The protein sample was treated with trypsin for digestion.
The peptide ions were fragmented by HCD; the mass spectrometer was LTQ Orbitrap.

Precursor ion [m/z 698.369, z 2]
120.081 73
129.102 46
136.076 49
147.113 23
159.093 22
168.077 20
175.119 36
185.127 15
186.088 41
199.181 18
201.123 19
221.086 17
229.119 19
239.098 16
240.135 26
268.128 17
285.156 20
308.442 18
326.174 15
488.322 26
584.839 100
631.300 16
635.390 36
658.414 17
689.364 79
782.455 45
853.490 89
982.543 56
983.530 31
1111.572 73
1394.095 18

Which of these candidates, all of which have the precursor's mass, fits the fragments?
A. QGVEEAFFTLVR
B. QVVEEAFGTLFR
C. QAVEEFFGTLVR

Answer: A (QGVEEAFFTLVR).

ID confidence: 0.99
Fragment annotation: 120.08 (imm F); 168.08 (b2-H2O); 175.12 (y1); 186.09 (b2); 201.12 (internal-VE-CO); 229.12 (internal-VE); 268.13 (b3-NH3); 285.16 (b3); 488.32 (y4); 635.39 (y5); 689.36 (parent-H2O²⁺); 782.46 (y6); 853.49 (y7); 982.54 (y8); 1111.57 (y9)